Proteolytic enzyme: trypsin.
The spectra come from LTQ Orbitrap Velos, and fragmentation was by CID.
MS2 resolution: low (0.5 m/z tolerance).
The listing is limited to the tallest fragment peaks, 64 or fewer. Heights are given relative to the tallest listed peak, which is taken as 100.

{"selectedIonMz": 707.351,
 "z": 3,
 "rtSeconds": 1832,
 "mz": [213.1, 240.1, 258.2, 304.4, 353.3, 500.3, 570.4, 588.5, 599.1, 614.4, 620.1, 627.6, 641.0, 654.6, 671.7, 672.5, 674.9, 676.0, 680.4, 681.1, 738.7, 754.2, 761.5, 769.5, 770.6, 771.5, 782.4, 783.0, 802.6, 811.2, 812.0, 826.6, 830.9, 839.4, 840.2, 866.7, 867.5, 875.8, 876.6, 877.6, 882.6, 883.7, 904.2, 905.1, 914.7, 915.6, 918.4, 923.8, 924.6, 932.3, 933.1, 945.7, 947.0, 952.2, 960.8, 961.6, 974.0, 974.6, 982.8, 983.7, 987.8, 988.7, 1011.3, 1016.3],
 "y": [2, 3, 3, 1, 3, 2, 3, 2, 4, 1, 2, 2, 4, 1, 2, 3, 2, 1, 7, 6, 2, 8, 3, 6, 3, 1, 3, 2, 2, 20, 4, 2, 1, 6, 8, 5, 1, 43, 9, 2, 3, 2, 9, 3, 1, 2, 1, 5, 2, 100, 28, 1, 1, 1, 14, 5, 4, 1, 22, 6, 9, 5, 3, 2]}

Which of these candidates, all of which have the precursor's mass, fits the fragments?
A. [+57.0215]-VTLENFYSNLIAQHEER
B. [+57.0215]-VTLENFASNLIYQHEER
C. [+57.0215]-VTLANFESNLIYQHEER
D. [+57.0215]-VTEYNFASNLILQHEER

Option: A; peptide: [+57.0215]-VTLENFYSNLIAQHEER.

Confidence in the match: 85%
Peak labels: b2-18 = 240.1 | b2 = 258.2 | b3-18 = 353.3 | y4 = 570.4 | y10(2+) = 599.1 | y12(2+) = 754.2 | b6 = 761.5 | y6 = 769.5 | y6 13C = 770.6 | y13(2+) = 811.2 | y14(2+) = 875.8 | y7 = 882.6 | y7 13C = 883.7 | y15(2+) = 932.3 | y16(2+) = 982.8